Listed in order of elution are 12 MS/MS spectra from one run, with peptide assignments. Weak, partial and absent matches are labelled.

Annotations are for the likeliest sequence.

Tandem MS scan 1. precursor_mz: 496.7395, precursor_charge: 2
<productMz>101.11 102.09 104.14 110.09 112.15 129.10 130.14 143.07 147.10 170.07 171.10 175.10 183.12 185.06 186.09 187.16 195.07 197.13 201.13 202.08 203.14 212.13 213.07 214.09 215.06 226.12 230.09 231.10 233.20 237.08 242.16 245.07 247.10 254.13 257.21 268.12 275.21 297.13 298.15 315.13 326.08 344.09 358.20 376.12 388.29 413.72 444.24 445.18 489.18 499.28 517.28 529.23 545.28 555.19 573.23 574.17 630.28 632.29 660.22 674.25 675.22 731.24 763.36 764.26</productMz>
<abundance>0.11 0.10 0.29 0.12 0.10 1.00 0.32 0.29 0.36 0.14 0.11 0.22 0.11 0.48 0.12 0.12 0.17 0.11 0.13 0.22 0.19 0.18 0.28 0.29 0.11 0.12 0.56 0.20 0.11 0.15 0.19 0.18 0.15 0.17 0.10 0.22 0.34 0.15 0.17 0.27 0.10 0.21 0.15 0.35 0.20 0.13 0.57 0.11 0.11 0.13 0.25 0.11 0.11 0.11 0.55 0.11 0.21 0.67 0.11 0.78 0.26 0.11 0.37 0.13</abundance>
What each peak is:
y1 +K: 147.10
y2 +K: 275.21
y3 +L: 388.29
y4 +E: 517.28
y5 +D: 632.29
y6 +M: 763.36
b2 +DN: 230.09
y1-H2O: 129.10
y2-H2O: 257.21
y4-H2O: 499.28
b2-H2O: 212.13
b2-NH3: 213.07
b3-NH3: 344.09
a2: 202.08
immonium M: 104.14
y6 isotope: 764.26
Assignment: DNMDELKK, probability 98%
Mass error: +0.0 ppm
From protein: Putative peroxiredoxin bcp (bcp, P0AE54)

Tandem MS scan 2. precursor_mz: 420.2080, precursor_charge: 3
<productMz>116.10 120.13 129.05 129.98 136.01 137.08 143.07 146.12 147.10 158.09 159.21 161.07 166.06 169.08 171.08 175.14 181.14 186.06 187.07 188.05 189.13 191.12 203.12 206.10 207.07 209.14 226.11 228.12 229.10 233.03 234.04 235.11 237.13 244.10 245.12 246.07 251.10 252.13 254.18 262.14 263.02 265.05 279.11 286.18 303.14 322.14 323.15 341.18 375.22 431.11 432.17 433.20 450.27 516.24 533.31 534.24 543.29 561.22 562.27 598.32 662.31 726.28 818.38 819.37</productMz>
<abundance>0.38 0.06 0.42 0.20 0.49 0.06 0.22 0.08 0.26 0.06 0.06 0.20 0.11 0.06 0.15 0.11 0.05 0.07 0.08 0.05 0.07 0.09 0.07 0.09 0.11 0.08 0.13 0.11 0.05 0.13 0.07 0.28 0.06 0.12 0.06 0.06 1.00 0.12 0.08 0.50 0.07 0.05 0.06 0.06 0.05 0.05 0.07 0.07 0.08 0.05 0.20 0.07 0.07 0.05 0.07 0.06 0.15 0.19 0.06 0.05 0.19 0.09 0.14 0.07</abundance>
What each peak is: no ion series assigned
Assignment: no reliable match

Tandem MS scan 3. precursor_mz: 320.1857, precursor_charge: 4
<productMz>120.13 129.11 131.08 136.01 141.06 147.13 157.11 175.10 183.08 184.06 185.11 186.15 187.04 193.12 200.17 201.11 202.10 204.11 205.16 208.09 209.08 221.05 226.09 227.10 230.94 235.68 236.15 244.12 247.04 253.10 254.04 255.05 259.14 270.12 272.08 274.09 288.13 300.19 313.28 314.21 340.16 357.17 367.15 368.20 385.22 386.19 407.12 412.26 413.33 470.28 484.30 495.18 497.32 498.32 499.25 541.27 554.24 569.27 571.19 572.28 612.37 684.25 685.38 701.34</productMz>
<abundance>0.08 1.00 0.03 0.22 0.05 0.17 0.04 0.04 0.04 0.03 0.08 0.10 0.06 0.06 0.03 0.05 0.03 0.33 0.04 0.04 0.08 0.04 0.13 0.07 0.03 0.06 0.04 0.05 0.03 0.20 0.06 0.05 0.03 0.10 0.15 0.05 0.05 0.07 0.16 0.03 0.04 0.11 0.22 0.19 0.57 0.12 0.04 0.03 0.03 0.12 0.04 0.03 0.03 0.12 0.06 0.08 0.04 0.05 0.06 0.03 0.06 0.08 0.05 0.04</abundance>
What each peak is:
y1 +K: 147.13
y2 +G: 204.11
y3 +Y: 367.15
y4 +K: 495.18
b4: 484.30
y1-H2O: 129.11
y2-H2O: 186.15
immonium Y: 136.01
Assignment: VIRDLADKYGK, probability 90%
Mass error: -0.2 ppm
From protein: Methylglyoxal reductase DkgA (dkgA, Q8XBT6)

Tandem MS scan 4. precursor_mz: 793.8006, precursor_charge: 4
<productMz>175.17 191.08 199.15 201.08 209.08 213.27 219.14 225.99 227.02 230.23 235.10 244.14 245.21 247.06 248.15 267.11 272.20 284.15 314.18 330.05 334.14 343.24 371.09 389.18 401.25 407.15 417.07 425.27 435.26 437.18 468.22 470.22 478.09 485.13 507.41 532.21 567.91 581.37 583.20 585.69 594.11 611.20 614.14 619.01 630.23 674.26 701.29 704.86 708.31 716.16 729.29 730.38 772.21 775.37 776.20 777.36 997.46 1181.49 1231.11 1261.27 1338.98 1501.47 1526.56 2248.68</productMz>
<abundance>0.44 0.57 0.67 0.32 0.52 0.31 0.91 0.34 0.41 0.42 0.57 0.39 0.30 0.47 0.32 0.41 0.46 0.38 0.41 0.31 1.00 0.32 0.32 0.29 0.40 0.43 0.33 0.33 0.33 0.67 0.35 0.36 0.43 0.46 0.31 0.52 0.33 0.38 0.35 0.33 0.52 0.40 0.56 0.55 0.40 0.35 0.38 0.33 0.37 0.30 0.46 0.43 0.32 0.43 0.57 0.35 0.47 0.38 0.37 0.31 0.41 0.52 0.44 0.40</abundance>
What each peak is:
y2 +AH: 227.02
y3 +S: 314.18
y8++: 435.26
b2 +SM: 219.14
b3 +D: 334.14
b13++: 701.29
b23++: 1261.27
y2-H2O: 209.08
b2-H2O: 201.08
a2: 191.08
Assignment: SMDMTQPEGEHSAHEGM(+15.99)EGMDMSHAESAH, probability 30%; SMDMTQPEGEHSAHEGMEGM(+15.99)DMSHAESAH, probability 30%; SMDM(+15.99)TQPEGEHSAHEGMEGMDMSHAESAH, probability 20%; SMDMTQPEGEHSAHEGMEGMDM(+15.99)SHAESAH, probability 5%
The peaks do not settle the modification site.
From protein: Cytochrome bo(3) ubiquinol oxidase subunit 2 (cyoA, P0ABJ1)

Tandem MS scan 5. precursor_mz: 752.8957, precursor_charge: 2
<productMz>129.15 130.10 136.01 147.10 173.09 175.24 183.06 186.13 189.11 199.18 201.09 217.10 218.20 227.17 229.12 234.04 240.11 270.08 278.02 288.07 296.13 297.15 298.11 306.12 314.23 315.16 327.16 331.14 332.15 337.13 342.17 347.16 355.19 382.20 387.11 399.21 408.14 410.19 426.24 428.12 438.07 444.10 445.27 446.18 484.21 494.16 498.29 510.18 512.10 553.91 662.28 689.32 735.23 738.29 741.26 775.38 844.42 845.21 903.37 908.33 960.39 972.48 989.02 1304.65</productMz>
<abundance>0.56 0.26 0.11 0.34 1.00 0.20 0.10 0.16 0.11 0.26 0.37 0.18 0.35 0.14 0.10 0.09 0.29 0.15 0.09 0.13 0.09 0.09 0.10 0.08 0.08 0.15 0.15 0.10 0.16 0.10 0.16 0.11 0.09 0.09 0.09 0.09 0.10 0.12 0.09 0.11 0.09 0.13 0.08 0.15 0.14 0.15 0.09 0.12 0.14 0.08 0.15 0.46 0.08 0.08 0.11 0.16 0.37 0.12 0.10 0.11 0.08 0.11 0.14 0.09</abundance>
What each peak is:
y1 +K: 147.10
y2 +A: 218.20
y3 +L: 331.14
y4 +D: 446.18
y6 +TD: 662.28
y7 +L: 775.38
y8 +K: 903.37
y9 +G: 960.39
y12 +SEQ: 1304.65
b2 +SI: 201.09
b3 +S: 288.07
y1-H2O: 129.15
b2-H2O: 183.06
b3-H2O: 270.08
b4-H2O: 399.21
a2: 173.09
Assignment: SISEQGKLTDDLAK, probability 99%
Mass error: -0.8 ppm
From protein: Protein YhgF (yhgF, P46837)

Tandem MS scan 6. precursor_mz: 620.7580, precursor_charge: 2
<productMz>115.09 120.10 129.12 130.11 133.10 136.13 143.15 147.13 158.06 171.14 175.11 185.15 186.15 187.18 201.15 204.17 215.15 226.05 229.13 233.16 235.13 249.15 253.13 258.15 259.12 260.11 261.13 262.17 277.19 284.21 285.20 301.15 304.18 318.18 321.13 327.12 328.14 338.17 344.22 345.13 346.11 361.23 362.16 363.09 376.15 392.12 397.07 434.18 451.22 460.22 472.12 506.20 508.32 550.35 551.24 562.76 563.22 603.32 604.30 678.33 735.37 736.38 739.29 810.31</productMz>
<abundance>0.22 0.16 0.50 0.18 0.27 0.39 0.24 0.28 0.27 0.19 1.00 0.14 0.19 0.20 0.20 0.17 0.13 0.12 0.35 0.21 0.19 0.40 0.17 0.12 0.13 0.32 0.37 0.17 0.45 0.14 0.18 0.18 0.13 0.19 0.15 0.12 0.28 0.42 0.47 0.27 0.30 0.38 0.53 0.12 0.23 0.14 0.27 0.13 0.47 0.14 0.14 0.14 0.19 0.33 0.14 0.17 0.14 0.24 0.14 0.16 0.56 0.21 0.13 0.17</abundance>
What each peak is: no ion series assigned
Assignment: no reliable match

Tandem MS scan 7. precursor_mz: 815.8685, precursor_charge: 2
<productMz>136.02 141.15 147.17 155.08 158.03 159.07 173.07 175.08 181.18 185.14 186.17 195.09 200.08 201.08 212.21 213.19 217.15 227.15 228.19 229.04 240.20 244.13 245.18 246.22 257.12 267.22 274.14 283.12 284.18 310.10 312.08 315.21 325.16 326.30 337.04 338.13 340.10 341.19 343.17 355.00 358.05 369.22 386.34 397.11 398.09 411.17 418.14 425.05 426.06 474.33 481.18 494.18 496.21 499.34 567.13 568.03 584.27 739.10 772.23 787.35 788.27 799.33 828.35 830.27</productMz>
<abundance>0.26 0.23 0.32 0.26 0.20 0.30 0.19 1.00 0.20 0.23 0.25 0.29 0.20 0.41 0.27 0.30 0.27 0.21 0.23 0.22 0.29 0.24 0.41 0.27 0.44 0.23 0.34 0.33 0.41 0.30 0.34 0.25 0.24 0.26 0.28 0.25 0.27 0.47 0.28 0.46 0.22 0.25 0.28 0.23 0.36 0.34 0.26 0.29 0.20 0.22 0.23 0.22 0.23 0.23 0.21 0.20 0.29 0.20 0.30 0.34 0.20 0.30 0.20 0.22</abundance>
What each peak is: no ion series assigned
Assignment: no peptide assigned

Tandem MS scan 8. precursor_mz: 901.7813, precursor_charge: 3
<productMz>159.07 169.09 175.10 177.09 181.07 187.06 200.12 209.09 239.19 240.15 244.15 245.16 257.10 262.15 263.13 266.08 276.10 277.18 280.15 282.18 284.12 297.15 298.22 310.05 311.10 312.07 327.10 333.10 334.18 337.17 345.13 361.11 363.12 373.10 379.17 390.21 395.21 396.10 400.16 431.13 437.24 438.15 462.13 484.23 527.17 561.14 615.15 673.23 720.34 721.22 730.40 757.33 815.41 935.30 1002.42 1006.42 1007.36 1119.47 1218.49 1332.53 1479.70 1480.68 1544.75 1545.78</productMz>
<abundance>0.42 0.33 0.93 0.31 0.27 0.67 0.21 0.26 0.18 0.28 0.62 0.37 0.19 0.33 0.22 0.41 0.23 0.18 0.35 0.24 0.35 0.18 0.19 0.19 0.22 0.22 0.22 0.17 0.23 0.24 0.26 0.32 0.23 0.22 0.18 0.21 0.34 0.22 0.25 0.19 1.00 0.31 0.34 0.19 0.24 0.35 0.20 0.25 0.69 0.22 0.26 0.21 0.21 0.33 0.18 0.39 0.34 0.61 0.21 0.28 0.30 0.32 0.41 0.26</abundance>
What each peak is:
y1 +R: 175.10
y3 +FD: 437.24
y5++ +AD: 312.07
y6 +P: 720.34
y8 +SQ: 935.30
y9 +A: 1006.42
y10 +L: 1119.47
y11 +V: 1218.49
y12 +N: 1332.53
y13 +F: 1479.70
b2 +GE: 187.06
b3 +G: 244.15
b2-H2O: 169.09
b4-H2O: 373.10
a2: 159.07
a4: 363.12
y3 isotope: 438.15
y6 isotope: 721.22
y13 isotope: 1480.68
Assignment: GEGFQQAVAAHKFNVLASQPADFDR, probability 99%
Mass error: +0.7 ppm
From protein: Ribose import binding protein RbsB (rbsB, P02925)

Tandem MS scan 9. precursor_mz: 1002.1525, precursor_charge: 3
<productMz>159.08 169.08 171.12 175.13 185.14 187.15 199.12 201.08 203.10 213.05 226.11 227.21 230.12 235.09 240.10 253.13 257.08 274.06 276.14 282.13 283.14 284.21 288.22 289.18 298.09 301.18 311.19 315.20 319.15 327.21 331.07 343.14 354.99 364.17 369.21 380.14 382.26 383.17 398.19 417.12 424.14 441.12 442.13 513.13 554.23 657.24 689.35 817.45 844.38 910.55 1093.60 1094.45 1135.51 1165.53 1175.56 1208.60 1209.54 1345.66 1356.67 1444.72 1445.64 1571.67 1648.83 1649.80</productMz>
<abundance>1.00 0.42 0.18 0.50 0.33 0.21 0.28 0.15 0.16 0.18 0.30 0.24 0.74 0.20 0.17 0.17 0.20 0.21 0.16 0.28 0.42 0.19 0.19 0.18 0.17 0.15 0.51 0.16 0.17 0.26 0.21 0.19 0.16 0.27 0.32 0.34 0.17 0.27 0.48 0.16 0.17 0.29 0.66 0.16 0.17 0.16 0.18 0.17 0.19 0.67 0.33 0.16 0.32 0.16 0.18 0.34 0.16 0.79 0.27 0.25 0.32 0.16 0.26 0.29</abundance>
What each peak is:
y1 +R: 175.13
y2 +T: 276.14
y6: 689.35
y7 +K: 817.45
y9 +EF: 1093.60
y10 +D: 1208.60
y11 +H: 1345.66
y12 +V: 1444.72
b2 +QT: 230.12
b7++: 343.14
b24+++: 910.55
b2-NH3: 213.05
b4-NH3: 327.21
b5-H2O: 441.12
b5-NH3: 442.13
b6-H2O: 554.23
immonium W: 159.08
y10 isotope: 1209.54
Assignment: QTGGDILC(+57.02)WQGAC(+57.02)IVHDEFKTQALTR, probability 90%
Mass error: +0.9 ppm
From protein: Quinolinate synthase (nadA, P11458)

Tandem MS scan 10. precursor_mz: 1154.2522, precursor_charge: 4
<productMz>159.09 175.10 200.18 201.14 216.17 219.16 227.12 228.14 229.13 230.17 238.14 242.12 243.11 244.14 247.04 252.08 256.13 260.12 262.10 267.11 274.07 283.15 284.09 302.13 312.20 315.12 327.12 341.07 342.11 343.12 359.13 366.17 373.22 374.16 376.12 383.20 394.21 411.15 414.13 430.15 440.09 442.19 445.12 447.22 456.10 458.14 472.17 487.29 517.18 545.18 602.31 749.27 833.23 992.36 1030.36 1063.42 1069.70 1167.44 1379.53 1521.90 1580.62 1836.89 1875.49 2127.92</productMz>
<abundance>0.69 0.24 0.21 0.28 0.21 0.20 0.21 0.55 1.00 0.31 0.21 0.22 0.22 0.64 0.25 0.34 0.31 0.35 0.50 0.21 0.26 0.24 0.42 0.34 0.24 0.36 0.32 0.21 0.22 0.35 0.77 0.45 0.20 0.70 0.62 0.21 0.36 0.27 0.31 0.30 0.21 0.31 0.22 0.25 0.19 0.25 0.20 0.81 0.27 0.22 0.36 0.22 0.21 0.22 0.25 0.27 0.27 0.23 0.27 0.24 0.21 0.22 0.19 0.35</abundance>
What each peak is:
y2 +IK: 260.12
y3 +N: 374.16
y4 +L: 487.29
y4++: 244.14
y5 +D: 602.31
y5++: 302.13
y6 +F: 749.27
y8 +NE: 992.36
y9 +A: 1063.42
b3 +GGN: 229.13
b4 +M(+15.99): 376.12
b5++ +V: 238.14
b8 +DQD: 833.23
y2-H2O: 242.12
b5-NH3: 458.14
a3: 201.14
a5: 447.22
immonium W: 159.09
Assignment: GGNM(+15.99)VDQDWMDSSNPGTWTDESRHPDTQLNYANEFDLNIK, probability 85%; GGNMVDQDWM(+15.99)DSSNPGTWTDESRHPDTQLNYANEFDLNIK, probability 5%
The peaks do not settle the modification site.
Mass error: +0.5 ppm
From protein: Protease 7 (ompT, P58603)

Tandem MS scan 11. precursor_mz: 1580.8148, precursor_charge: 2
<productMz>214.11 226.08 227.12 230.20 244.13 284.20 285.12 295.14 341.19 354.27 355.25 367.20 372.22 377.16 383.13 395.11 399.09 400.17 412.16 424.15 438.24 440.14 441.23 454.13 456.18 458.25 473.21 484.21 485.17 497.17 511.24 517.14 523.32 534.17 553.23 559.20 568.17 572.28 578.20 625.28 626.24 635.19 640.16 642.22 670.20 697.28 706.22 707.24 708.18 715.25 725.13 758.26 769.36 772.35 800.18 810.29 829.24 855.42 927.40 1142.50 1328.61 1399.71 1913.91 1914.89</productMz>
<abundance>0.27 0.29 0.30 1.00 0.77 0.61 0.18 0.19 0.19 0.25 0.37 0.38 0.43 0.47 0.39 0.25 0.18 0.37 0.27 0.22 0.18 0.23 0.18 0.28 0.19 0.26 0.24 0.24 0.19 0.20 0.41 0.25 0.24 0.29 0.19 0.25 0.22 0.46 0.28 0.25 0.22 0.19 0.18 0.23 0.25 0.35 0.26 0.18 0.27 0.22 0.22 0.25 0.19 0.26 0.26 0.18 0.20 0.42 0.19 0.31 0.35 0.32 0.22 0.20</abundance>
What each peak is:
y2 +PK: 244.13
y3 +K: 372.22
y4 +T: 473.21
y5 +V: 572.28
y8 +GLL: 855.42
y11 +SAE: 1142.50
y13 +GE: 1328.61
y14 +A: 1399.71
y19: 1913.91
b2 +TQ: 230.20
b3 +F: 377.16
y2-H2O: 226.08
y2-NH3: 227.12
y3-H2O: 354.27
y4-NH3: 456.18
a5: 553.23
y19 isotope: 1914.89
Assignment: TQFM(+15.99)GPEGVANVSLSNIAGESAEGLLVTKPK, probability 90%
Mass error: +0.9 ppm

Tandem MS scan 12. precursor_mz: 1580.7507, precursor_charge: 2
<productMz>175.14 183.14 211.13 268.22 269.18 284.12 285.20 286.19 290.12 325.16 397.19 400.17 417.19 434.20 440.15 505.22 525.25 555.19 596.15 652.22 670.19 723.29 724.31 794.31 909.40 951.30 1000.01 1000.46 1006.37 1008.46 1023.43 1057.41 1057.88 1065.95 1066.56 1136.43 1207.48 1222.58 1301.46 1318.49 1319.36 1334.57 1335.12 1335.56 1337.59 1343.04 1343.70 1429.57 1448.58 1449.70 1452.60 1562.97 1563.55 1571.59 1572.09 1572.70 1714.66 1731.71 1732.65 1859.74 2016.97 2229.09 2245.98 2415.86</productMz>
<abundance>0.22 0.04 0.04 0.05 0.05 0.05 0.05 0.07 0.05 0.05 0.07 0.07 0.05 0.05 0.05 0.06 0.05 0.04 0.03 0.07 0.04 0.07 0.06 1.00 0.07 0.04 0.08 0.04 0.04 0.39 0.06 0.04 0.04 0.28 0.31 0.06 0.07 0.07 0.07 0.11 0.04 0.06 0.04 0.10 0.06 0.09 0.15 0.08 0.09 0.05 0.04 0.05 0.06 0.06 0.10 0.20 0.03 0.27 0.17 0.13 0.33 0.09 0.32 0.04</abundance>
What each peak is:
y1 +R: 175.14
y3 +MQ: 434.20
y4 +A: 505.22
y5 +F: 652.22
y6 +A: 723.29
y7 +A: 794.31
y8 +D: 909.40
y9 +N: 1023.43
y10 +L: 1136.43
y11 +A: 1207.48
y12 +Q: 1335.56
y13 +L: 1448.58
y15 +PW: 1731.71
y16 +K: 1859.74
y17++ +R: 1008.46
y18++ +D: 1065.95
y19 +D: 2245.98
y23++: 1343.04
b3 +MAS: 290.12
b12: 1301.46
b13 +K: 1429.57
y2-NH3: 286.19
y3-NH3: 417.19
y9-NH3: 1006.37
y12-NH3: 1318.49
y15-NH3: 1714.66
y19-NH3: 2229.09
b6-H2O: 555.19
parent-H2O++: 1571.59
parent-NH3++: 1572.70
y12-NH3 isotope: 1319.36
y13 isotope: 1449.70
y15 isotope: 1732.65
Assignment: MASGEPLNDDDRKPWLQALNDAAFAMQR, probability 99%
Mass error: +0.1 ppm
From protein: Thermoresistant gluconokinase (gntK, P46859)

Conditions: The sample analysed here came from Escherichia coli. The sample: material: cells. Enzyme: trypsin. The experiment used Orbitrap Fusion Lumos as its mass spectrometer. Fragment masses are of low resolution, good to about 0.5 m/z.